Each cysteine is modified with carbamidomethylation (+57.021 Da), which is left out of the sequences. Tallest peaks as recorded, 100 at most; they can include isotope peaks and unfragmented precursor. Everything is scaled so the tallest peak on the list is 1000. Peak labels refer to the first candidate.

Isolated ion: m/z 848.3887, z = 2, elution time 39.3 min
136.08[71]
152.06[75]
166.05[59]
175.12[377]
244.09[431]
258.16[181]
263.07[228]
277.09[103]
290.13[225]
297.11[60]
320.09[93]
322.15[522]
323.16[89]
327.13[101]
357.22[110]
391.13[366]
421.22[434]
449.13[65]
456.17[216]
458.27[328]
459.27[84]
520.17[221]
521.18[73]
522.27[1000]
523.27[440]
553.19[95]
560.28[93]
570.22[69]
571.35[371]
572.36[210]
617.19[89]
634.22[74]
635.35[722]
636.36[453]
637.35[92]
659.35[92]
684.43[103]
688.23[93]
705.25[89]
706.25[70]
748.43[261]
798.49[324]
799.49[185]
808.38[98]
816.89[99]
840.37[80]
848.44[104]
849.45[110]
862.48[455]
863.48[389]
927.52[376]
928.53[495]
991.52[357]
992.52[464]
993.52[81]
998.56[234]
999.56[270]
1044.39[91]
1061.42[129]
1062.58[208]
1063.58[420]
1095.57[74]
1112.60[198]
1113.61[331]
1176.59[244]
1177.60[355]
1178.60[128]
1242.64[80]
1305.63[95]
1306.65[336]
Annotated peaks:
y1+: 175.12
y2+: 322.15
y3+: 421.22
y4+: 522.27
y5+: 635.35
y6+: 748.43
y7+: 862.48
y8+: 991.52
y10+: 1176.59
y11+: 1305.63
b3+: 244.09
b4+: 391.13
b5+: 520.17
b6+: 634.22
b7+: 705.25
b10+: 1061.42
y2-CH4SO+: 258.16
y3-CH4SO+: 357.22
y4-CH4SO+: 458.27
y5-CH4SO+: 571.35
y6-CH4SO+: 684.43
y8-CH4SO+: 927.52
y9-CH4SO+: 998.56
y10-CH4SO+: 1112.60
b4-CH4SO+: 327.13
b5-CH4SO+: 456.17
b6-CH4SO+: 570.22
b6-NH3+: 617.19
b7-NH3+: 688.23
b10-NH3+: 1044.39
internal-DM[+15.9949]: 263.07
internal-M[+15.9949]E: 277.09
internal-GDM[+15.9949]: 320.09
internal-GDM[+15.9949]E: 449.13
y2+ M+1: 323.16
y4-CH4SO+ M+1: 459.27
y4+ M+1: 523.27
y5-CH4SO+ M+1: 572.36
y5+ M+1: 636.36
b7+ M+1: 706.25
y7+ M+1: 863.48
y9-CH4SO+ M+1: 999.56
Matches:
1) AGDM[+15.9949]ENAENILTVM[+15.9949]R: very strong
Modified residues: oxidation on M4 and oxidation on M14 | Chemical formula: C67H114N20O27S2 | Precursor error: +1.5 ppm | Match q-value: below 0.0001 | Observed mass: 1694.763 Da | Residues the ladder does not order: A1-D3

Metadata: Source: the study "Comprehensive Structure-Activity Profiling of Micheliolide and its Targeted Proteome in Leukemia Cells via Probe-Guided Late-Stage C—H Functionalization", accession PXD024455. Source organism: Homo sapiens. Sample details: strain: M9-ENL1; material: cell lysate; extract: neutravidin pull-down with biotinylated micheliolide probe. Proteolysis was carried out with trypsin. The measurements used Q Exactive Plus as the mass spectrometer and HCD for fragmentation.